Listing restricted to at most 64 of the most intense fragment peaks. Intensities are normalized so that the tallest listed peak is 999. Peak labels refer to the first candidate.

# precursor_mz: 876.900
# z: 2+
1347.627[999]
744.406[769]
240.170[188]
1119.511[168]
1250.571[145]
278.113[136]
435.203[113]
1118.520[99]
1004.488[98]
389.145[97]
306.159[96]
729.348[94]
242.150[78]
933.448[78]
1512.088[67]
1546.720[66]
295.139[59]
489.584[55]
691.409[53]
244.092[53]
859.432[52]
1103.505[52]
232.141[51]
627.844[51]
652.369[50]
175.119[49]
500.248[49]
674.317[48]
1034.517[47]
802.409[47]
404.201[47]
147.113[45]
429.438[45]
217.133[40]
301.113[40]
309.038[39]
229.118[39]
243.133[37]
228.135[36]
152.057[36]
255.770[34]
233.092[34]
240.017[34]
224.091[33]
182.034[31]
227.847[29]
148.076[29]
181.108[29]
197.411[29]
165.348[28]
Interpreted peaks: y(11)+ = 1347.627, y(6)+ = 744.406, y(10)+ = 1250.571, b(2)+ = 278.113, y(3)+ = 435.203, b(3)-NH3+ = 389.145, y(2)+ = 306.159, y(7)+ = 859.432, y(9)+ = 1103.505, y(1)+ = 175.119, y(11)++ = 674.317, VE internal = 229.118
Best hit: YNQPFEDDPLVEMR (0.99)
Molecular formula: C77H113N19O26S; Theoretical neutral mass: 1751.7825 Da; Share of listed intensity explained: 55%; Bonds covered: 9 of 13; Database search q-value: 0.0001; Protein's organism: Mus musculus

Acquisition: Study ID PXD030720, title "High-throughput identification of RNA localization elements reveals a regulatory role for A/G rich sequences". The sample analysed here came from Mus musculus. Experimental condition: material: RNA pull-down eluate from differentiated neuronal cell lysate; extract: desthiobiotinylated RNA affinity purification. Digestion enzyme: trypsin. What were the spectra measured on? Q Exactive HF. Charge deconvolution was applied to those fragments whose charge was readable.